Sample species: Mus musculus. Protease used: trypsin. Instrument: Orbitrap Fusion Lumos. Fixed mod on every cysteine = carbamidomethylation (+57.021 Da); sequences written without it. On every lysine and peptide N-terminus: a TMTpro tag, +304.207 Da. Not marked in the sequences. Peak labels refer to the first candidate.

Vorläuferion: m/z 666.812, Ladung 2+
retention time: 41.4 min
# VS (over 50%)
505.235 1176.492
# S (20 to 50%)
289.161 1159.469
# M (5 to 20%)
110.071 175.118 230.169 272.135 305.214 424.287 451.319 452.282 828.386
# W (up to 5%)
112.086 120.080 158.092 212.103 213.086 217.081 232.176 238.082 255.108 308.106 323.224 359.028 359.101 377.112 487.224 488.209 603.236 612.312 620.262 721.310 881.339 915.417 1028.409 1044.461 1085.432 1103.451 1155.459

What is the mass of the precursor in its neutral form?
It is 1331.609 Da, since (m/z − 1.00728) × 2 gives that value.

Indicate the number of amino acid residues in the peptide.
8 residues.

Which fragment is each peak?
112.086 = imm. R-NH3, 120.080 = imm. F, 158.092 = y_1-NH3, 175.118 = y_1, 217.081 = int TD, 272.135 = y_2-NH3, 289.161 = y_2, 305.214 = cleaved tag, 359.101 = int CTD-H2O, 377.112 = int CTD, 424.287 = a_1, 452.282 = b_1, 487.224 = y_4-H2O, 488.209 = y_4-NH3, 505.235 = y_4, 603.236 = y_5-NH3, 612.312 = b_2, 620.262 = y_5, 721.310 = y_6, 828.386 = b_4, 881.339 = y_7, 915.417 = b_5, 1044.461 = b_6

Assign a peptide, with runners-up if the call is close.
1) FCTDSENR: 99%